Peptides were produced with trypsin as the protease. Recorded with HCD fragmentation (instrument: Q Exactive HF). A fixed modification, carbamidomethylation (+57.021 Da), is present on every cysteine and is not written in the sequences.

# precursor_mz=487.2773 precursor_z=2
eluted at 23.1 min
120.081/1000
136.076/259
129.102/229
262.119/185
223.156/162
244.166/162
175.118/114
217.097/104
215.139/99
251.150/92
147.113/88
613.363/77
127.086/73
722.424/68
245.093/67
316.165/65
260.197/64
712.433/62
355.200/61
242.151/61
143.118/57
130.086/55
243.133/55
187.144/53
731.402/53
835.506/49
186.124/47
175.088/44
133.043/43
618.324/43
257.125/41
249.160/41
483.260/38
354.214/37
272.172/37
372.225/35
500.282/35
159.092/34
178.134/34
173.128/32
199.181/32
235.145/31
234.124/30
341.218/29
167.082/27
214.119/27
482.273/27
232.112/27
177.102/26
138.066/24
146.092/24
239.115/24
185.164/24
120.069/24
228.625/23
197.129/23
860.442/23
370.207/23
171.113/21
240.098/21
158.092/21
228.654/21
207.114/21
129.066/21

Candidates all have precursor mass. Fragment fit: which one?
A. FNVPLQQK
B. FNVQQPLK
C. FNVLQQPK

Candidate C. Matched b and y ions by option: 4 for A, 5 for B and 7 for C.

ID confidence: 99%
Annotation: F immonium (120.081), y1-18 (129.102), y1-17 (130.086), y1 (147.113), internal NV-28 (186.124), internal NV (214.119), a2 (234.124), internal LQ (242.151), y2 (244.166), b2-17 (245.093), internal QQ (257.125), b2 (262.119), internal VLQ (341.218), y3-18 (354.214), y3-17 (355.200), internal LQQ (370.207), y3 (372.225), y4-18 (482.273), y4-17 (483.260), y4 (500.282), y5 (613.363), y6 (712.433)